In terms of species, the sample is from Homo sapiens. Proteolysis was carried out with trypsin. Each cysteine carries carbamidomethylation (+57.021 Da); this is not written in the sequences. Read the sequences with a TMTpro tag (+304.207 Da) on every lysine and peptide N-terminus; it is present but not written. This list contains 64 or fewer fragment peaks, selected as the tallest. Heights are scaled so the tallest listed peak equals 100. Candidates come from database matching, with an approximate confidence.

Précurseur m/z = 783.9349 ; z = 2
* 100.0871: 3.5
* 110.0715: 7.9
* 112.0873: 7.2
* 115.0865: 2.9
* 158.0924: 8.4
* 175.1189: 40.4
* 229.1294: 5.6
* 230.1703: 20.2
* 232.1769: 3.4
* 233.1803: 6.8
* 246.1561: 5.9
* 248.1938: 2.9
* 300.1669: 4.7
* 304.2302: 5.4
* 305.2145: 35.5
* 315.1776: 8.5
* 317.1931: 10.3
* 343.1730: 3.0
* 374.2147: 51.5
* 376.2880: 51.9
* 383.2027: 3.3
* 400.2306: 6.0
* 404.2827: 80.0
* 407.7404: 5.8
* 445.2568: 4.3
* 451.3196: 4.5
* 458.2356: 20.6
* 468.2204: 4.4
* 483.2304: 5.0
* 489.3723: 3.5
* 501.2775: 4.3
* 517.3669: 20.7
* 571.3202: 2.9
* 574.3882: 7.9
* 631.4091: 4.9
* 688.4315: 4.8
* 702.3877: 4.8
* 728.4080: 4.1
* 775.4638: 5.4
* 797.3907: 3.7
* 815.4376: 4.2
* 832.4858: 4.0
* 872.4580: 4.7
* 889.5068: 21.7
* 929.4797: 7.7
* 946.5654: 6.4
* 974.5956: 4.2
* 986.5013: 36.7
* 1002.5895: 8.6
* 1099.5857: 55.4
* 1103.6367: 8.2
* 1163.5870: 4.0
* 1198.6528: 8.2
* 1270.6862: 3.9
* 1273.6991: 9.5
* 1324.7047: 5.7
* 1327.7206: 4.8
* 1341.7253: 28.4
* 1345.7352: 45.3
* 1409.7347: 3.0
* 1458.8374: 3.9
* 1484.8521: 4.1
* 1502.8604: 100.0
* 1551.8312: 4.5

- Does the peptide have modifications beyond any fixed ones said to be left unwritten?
  Yes, it is modified: oxidation on M11.

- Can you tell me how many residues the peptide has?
  Residue count: 14.

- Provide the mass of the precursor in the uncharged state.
  1565.855 Da, i.e. (m/z − 1.00728) × 2.

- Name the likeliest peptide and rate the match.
  VLGGGSGGITM[+15.9949]AAR
Probability: 0.99

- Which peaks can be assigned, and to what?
  imm R-17 112.09; y1-17 158.09; y1 175.12; y2-17 229.13; y2 246.16; y3-17 300.17; cleaved tag 305.21; y3 317.19; a1 376.29; y4-64 400.23; b1 404.28; a2 489.37; y5-64 501.28; b2 517.37; b3 574.39; b4 631.41; b5 688.43; y8-64 728.41; b6 775.46; y9-64 815.44; b7 832.49; y10-64 872.46; b8 889.51; y11-64 929.48; a9 974.60; y12-64 986.50; b9 1002.59; y13-64 1099.59; b10 1103.64; y13 1163.59